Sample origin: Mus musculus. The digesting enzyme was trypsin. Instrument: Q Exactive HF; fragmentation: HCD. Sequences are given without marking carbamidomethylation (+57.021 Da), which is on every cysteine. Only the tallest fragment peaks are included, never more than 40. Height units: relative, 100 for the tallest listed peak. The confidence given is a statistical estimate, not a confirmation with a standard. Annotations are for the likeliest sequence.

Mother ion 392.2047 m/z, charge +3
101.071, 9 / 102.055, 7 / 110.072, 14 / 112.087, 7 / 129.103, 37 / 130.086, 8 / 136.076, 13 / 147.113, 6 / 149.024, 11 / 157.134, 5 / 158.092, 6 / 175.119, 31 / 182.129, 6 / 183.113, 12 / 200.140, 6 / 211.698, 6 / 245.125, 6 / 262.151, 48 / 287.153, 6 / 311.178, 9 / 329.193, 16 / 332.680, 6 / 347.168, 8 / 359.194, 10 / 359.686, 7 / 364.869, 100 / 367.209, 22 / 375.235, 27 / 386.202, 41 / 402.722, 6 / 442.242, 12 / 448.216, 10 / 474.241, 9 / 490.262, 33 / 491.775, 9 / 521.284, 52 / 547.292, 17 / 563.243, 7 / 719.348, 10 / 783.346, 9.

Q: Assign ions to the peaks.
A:
175.119 y1+ +R
262.151 y2+ +S
375.235 y3+ +L
490.262 y4+ +D
474.241 y8++
158.092 y1-NH3+
245.125 y2-NH3+
442.242 y8-CH4SO++
367.209 b3-NH3+
521.284 b5-NH3+
783.346 b7-NH3+
101.071 a1+
200.140 a2+
386.202 precursor-H2O+++
112.087 immonium R-NH3

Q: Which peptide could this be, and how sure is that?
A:
- QVRPGM[Oxidation]DLSR, 0.99